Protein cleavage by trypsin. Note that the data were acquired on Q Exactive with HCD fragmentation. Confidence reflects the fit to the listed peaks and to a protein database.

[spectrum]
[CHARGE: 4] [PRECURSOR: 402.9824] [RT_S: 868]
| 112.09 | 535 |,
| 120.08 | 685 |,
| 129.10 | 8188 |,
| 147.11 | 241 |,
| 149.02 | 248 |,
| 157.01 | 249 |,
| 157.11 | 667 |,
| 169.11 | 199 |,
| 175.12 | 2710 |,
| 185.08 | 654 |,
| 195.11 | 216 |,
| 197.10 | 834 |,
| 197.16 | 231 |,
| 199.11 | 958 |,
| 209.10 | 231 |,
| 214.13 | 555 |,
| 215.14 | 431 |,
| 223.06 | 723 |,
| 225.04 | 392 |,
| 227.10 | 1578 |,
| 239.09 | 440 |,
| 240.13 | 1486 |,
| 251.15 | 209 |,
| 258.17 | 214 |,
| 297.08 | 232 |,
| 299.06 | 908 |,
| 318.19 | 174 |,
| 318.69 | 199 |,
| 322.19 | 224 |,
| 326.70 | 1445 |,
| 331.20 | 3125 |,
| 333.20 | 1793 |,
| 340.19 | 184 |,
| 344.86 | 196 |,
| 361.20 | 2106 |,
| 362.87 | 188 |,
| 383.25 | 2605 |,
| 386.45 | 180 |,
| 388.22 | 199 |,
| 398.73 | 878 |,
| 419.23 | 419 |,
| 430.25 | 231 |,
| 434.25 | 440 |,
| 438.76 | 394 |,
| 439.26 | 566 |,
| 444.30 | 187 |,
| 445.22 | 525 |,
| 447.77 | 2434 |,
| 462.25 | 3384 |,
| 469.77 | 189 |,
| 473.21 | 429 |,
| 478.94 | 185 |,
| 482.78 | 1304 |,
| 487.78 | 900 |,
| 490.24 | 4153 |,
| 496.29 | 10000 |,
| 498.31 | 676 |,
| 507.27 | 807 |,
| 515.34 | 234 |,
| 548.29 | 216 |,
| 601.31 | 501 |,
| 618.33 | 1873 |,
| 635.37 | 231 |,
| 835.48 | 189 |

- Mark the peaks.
    175.12 y1 +R
  444.30 y3 +IR
  515.34 y4 +A
  258.17 y4 2+
  326.70 y5 2+ +H
  383.25 y6 2+ +I
  447.77 y7 2+ +E
  496.29 y8 2+ +P
  331.20 y8 3+
  214.13 b2 +RG
  361.20 b3 +F
  490.24 b4 +E
  618.33 b5 +K
  478.94 b12 3+
  157.11 y1-H2O
  498.31 y4-NH3
  635.37 y5-NH3
  318.19 y5-NH3 2+
  438.76 y7-H2O 2+
  439.26 y7-NH3 2+
  487.78 y8-NH3 2+
  197.10 b2-NH3
  473.21 b4-NH3
  601.31 b5-NH3
  333.20 a3
  462.25 a4
  398.73 parent-NH3 4+
  199.11 int. PE-CO
  209.10 int. HA
  227.10 int. PE
  251.15 int. IH
  322.19 int. IHA
  340.19 int. PEI
  548.29 int. PEIHA
  112.09 immonium R-NH3
  120.08 immonium F

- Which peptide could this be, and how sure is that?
  RGFEKPEIHAIRR (confident, 99%)